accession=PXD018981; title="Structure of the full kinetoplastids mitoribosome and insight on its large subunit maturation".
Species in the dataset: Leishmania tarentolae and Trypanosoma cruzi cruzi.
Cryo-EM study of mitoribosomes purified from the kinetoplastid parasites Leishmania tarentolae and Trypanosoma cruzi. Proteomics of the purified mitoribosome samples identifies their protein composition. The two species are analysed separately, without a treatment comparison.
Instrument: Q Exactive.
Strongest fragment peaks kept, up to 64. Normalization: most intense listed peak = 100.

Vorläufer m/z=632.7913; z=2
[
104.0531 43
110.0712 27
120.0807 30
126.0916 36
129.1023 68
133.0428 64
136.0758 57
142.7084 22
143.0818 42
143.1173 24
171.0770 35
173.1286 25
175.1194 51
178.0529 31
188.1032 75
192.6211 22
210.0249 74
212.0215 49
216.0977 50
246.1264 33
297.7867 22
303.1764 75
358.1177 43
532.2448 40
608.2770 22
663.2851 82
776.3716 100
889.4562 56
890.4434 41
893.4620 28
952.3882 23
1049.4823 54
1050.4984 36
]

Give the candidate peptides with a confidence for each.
{"NTC[+57.0215]IIMNDQR": "secure"}

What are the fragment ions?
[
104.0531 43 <imm M>
110.0712 27 <?>
120.0807 30 <?>
126.0916 36 <?>
129.1023 68 <?>
133.0428 64 <imm C(cam)>
136.0758 57 <?>
142.7084 22 <?>
143.0818 42 <?>
143.1173 24 <?>
171.0770 35 <?>
173.1286 25 <?>
175.1194 51 <y1>
178.0529 31 <?>
188.1032 75 <a2>
192.6211 22 <?>
210.0249 74 <?>
212.0215 49 <?>
216.0977 50 <b2>
246.1264 33 <?>
297.7867 22 <?>
303.1764 75 <y2>
358.1177 43 <b3-H2O>
532.2448 40 <y4>
608.2770 22 <?>
663.2851 82 <y5>
776.3716 100 <y6>
889.4562 56 <y7>
890.4434 41 <?>
893.4620 28 <?>
952.3882 23 <?>
1049.4823 54 <y8>
1050.4984 36 <y8 iso1>
]

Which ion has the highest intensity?
The ion at m/z 776.3716 is y6, corresponding to the last 6 residues (IMNDQR), charge 1+.

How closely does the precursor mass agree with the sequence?
We calculate m/z 632.7923, so the error is -1.5 ppm.

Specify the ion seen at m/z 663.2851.
That's y5 at m/z 663.2851, in other words the last 5 residues (MNDQR), charge 1+.